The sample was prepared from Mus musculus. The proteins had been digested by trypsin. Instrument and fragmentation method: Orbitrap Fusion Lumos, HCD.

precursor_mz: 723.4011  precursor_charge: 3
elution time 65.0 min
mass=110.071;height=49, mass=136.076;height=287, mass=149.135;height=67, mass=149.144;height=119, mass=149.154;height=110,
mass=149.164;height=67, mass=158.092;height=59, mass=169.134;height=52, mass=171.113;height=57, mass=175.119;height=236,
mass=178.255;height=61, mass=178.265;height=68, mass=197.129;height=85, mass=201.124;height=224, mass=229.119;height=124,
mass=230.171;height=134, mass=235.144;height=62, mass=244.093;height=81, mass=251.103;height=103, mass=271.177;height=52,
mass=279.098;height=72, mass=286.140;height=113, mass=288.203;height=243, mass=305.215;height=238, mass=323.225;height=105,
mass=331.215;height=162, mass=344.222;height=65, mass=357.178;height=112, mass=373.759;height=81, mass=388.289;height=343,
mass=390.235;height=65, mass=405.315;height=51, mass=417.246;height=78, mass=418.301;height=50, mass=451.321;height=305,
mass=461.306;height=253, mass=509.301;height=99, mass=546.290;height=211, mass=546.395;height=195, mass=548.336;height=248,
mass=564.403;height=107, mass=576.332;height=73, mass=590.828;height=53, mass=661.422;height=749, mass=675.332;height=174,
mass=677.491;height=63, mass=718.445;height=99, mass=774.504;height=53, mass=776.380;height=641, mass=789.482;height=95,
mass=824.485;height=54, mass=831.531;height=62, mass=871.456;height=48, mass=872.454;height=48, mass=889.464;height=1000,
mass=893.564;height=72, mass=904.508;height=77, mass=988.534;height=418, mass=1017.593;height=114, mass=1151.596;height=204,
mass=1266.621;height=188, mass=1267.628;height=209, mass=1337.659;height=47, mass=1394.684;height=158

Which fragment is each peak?
175.119 y1
288.203 y2
417.246 y3
546.290 y4
675.332 y5
776.380 y6
889.464 y7
988.534 y8
1151.596 y9
1266.621 y10
1337.659 y11
1394.684 y12
546.395 b2
661.422 b3
331.215 b3++
774.504 b4
831.531 b5
1017.593 b7
509.301 b7++
590.828 b8++
158.092 y1-NH3
271.177 y2-NH3
871.456 y7-H2O
171.113 int. LG
201.124 int. DL-CO
229.119 int. DL
244.093 int. GAD
251.103 int. DY-CO
279.098 int. DY
286.140 int. DLG
357.178 int. DLGA
548.336 int. K(+304.21)D
718.445 int. K(+304.21)DLG
136.076 imm. Y
305.215 cleaved tag
872.454 y7-H2O 13C
1267.628 y10 13C

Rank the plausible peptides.
LK(+304.21)DLGADYVLTEEELR
How sure: 0.99

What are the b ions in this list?
b2, b3, b4, b5, b7 and b8.

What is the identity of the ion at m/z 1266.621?
Peak at m/z 1266.621, assigned y10: the last 10 residues (DYVLTEEELR), charge 1+.